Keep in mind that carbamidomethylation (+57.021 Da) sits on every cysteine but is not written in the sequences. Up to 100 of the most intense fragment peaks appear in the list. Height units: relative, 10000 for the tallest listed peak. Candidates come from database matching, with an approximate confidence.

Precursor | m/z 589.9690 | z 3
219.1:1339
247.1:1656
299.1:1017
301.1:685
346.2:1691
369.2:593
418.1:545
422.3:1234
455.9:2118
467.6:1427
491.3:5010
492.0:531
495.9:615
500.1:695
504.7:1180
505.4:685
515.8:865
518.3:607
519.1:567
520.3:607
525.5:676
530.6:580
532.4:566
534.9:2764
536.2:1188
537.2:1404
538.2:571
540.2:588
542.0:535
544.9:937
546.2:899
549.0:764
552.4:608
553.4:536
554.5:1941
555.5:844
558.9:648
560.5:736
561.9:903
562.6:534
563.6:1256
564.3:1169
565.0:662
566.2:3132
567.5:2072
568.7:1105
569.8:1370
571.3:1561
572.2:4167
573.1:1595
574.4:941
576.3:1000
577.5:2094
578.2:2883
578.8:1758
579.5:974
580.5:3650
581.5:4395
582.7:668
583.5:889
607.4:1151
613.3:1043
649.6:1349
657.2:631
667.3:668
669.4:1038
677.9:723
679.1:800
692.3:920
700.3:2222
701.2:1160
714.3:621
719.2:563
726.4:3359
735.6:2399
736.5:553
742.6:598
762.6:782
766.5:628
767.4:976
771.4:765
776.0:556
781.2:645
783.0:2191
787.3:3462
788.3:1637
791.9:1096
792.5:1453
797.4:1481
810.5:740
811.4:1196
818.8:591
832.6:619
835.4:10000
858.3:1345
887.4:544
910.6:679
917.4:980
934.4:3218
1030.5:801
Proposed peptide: NALINAAELASYDQFK [almost certain, 99%]
Mods: none; Precursor error: +0.7 ppm; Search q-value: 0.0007; Neutral mass: 1766.885 Da
Fragment ions: 491.3 is b10 2+, 787.3 is y6, 726.4 is y13-H2O 2+, 534.9 is b11 2+, 735.6 is y13 2+, 700.3 is y5, 455.9 is b9 2+, 788.3 is y6 13C, 797.4 is b8, 537.2 is y4, 858.3 is y7, 422.3 is y3, 811.4 is b15 2+, 701.2 is y5 13C, 791.9 is y14 2+, 299.1 is b3, 679.1 is y12 2+, 910.6 is b9, 538.2 is y4 13C

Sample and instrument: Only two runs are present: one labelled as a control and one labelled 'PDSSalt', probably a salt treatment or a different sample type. Protease: trypsin. Ion dissociation was performed by CID. Expect fragment mass errors of up to 0.5 m/z.